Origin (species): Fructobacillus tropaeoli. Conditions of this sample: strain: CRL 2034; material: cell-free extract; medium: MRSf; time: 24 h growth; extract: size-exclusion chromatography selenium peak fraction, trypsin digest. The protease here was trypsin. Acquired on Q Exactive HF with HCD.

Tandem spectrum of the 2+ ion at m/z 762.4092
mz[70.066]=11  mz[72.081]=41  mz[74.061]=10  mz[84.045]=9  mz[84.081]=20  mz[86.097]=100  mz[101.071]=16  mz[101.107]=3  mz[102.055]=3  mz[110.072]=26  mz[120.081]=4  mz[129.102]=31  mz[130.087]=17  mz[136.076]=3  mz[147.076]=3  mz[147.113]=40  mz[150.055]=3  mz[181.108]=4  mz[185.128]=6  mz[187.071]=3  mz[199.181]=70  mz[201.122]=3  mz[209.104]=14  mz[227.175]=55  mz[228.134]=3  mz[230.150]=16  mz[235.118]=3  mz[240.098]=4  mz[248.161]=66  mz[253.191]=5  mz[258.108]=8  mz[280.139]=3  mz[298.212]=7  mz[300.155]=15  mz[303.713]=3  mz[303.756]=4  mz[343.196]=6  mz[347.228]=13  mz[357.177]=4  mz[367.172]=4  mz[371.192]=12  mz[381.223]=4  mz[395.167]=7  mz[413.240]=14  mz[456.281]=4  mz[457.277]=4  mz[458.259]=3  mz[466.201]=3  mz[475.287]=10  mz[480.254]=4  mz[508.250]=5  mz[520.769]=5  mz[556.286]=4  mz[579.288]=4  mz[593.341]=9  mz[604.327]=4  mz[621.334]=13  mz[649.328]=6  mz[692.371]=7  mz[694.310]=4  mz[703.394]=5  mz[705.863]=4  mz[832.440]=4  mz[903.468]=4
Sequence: ILADAHAEVEQVTK
ID confidence: firm, 99%
Chemical formula: C66H110N18O23 | Precursor mass error: +3.1 ppm | Matched intensity: 90% | Protein: DNA-directed RNA polymerase subunit beta' (rpoC, A0A3F3H2A3) | Neutral mass: 1522.804 Da
Peaks accounted for: Imm-V 72.081 | Imm-T 74.061 | Imm-E-H2O 84.045 | Imm-K-NH3 84.081 | Imm-L/I 86.097 | Imm-Q 101.071 | Imm-K 101.107 | Imm-E 102.055 | Imm-H 110.072 | y1-H2O 129.102 | y1-NH3 130.087 | y1 147.113 | internal AH-CO 181.108 | internal LA 185.128 | internal AD 187.071 | a2 199.181 | internal VT 201.122 | internal AH 209.104 | b2 227.175 | internal QV 228.134 | y2-H2O 230.150 | internal EQ-H2O 240.098 | y2 248.161 | internal EQ 258.108 | internal AHA 280.139 | b3 298.212 | internal LAD 300.155 | y3 347.228 | internal VEQ 357.177 | internal LADA 371.192 | internal ADAH 395.167 | b4 413.240 | y4-H2O 457.277 | y4-NH3 458.259 | y4 475.287 | y9++ 520.769 | y10++ 556.286 | a6 593.341 | y5 604.327 | b6 621.334 | y12++ 649.328 | b7 692.371 | y6 703.394 | y13++ 705.863 | y7 832.440 | y8 903.468